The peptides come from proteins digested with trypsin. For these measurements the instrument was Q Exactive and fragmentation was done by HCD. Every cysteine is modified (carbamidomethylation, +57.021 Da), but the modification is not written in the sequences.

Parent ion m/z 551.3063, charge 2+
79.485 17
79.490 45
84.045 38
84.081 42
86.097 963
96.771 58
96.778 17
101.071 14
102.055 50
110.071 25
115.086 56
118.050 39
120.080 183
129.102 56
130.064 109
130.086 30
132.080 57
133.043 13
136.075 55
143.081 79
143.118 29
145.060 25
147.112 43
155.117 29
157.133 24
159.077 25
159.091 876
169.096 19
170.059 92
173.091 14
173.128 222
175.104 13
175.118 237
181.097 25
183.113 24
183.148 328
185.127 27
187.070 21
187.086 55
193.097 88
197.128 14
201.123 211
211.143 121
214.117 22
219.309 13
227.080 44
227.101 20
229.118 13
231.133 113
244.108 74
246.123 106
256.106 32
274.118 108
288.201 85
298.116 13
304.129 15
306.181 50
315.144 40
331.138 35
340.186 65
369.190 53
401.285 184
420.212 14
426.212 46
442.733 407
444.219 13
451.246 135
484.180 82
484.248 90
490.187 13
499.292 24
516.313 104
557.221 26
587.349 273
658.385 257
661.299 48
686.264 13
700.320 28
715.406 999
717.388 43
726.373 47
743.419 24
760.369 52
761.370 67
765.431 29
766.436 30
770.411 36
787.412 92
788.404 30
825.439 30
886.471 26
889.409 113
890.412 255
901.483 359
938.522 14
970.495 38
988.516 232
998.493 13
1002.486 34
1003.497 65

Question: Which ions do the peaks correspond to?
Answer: y1 (175.118); y2 (288.201); y3 (401.285); y4 (516.313); y5 (587.349); y6 (658.385); y7 (715.406); y8 (901.483); y8^2+ (451.246); y9 (988.516); b2 (201.123); b4 (444.219); y8-17^2+ (442.733); b2-18 (183.113); b3-18 (369.190); b4-18 (426.212); a2 (173.128); internal AA-28 (115.086); internal AA (143.081); internal AD-28 (159.077); internal AD (187.070); internal DI (229.118); internal WG (244.108); internal SW-28 (246.123); internal SW-18 (256.106); internal SW (274.118); internal WGA (315.144); internal SWG (331.138); imm. L/I (86.097); imm. W (159.091)

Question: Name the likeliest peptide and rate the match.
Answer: LSWGAADILR, probability 0.99

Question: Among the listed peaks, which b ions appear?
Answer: b2 and b4.

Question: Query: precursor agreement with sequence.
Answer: The calculated m/z is 551.3062, so the error is +0.2 ppm.